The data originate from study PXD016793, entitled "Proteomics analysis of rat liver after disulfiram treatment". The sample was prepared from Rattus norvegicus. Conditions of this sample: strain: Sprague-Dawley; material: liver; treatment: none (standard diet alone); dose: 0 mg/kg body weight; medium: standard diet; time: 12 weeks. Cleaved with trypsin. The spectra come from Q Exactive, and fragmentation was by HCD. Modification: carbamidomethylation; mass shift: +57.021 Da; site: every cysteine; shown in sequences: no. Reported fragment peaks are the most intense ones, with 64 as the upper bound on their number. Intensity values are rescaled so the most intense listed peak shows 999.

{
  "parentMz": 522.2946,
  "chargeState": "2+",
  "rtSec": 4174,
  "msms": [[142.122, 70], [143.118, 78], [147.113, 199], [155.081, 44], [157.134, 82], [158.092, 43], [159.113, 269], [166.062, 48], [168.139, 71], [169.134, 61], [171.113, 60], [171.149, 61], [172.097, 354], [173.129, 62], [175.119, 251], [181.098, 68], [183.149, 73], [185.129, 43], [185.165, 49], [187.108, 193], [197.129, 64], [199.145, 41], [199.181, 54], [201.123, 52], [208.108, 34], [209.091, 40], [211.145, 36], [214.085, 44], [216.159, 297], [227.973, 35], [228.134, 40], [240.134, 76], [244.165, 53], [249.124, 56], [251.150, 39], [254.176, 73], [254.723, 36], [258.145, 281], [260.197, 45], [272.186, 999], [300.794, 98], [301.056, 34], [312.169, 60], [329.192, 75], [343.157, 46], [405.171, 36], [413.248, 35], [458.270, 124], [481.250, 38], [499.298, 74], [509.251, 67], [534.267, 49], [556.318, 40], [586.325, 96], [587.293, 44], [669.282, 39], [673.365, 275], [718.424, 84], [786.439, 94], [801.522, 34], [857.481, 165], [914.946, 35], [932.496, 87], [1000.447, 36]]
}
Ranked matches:
- SVALSSGLPGR (99%)
Mods: none | Chemical formula: C44H78N14O15 | Theoretical neutral mass: 1042.5771 Da | Error: -2.4 ppm | Protein: GRIP and coiled-coil domain-containing protein 1 (Gcc1, A6IEA5) | Residues: 608-618 | Taxon: Rattus norvegicus | Neutral mass: 1042.575 Da | Residues the ladder does not order: S1-V2, G7-L8, P9-G10
Ion assignments: 258.145 [b3]; 673.365 [y7]; 159.113 [a2]; 175.119 [y1]; 187.108 [b2]; 857.481 [y9]; 458.270 [b5]; 586.325 [y6]; 786.439 [y8]; 240.134 [b3-H2O]; 329.192 [y3]; 499.298 [y5]; 312.169 [y3-NH3]; 158.092 [y1-NH3]